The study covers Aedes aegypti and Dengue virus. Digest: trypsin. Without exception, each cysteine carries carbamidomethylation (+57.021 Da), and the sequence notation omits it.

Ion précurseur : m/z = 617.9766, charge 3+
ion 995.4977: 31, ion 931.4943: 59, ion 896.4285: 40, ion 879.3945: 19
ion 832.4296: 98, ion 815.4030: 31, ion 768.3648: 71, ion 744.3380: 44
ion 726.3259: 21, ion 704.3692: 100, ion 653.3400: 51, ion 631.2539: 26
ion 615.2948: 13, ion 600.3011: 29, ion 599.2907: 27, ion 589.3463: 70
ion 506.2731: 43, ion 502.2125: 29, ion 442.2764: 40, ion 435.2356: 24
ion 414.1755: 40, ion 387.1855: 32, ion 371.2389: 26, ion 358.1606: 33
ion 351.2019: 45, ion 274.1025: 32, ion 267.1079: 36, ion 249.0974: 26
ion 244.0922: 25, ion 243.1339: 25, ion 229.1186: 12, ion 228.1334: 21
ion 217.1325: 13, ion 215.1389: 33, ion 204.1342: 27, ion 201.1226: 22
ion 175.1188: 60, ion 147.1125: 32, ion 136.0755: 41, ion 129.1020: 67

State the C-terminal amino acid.
R, that is, arginine.

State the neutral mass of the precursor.
That works out to 1850.908 Da: (m/z − 1.00728) × 3.

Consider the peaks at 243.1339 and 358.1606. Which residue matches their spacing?
Difference 115.0267, in line with aspartate (D) (residue mass 115.0269).

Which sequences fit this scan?
LEDLSDAIVQDFALM[Oxidation]R, confident

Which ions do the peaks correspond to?
y(1) 175.12
a(2) 215.14
b(2) 243.13
int(SDA) 274.10
b(3) 358.16
y(3)-CH4SO 371.24
int(LSDA) 387.19
y(3) 435.24
y(4)-CH4SO 442.28
y(4) 506.27
y(5)-CH4SO 589.35
y(5) 653.34
y(6)-CH4SO 704.37
b(7)-H2O 726.33
b(7) 744.34
y(6) 768.36
y(7)-CH4SO 832.43
y(7)-NH3 879.39
y(7) 896.43
y(8)-CH4SO 931.49
y(8) 995.50

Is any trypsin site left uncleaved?
No site was missed.

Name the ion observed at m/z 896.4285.
The peak at m/z 896.4285 is the ion y(7), which here means the last 7 residues (QDFALMR), charge 1+.